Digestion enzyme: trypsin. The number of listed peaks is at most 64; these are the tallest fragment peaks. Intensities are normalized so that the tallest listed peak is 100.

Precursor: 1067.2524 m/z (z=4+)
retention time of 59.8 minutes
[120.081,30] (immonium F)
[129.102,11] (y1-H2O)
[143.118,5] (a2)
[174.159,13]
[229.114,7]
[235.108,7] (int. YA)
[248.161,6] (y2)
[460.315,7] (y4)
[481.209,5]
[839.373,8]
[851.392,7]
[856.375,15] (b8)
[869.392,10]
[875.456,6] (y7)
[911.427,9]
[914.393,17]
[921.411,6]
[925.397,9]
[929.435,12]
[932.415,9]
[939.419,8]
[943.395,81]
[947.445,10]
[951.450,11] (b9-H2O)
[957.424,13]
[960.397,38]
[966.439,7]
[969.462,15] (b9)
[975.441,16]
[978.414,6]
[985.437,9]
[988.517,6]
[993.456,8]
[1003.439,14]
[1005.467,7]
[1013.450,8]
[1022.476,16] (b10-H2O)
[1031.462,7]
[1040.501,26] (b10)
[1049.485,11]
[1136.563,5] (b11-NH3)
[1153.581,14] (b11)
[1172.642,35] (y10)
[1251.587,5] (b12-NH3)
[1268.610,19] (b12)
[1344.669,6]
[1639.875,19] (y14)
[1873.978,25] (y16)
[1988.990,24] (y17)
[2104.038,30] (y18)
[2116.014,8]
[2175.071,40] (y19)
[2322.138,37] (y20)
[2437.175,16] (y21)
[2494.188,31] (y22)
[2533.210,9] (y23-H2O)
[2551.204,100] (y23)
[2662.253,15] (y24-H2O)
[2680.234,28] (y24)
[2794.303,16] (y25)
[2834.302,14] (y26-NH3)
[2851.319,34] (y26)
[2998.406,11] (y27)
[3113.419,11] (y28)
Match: GLGNQEQELALDFGNEGGDFADDYAPVRDPLSHYDVITK (prob. 99%)
Modifications: none; Formula: C187H277N49O66; Theoretical neutral mass: 4264.9825 Da; Explained intensity: 65%; Cleavages seen: 21 of 38; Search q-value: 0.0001; Observed mass: 4264.980 Da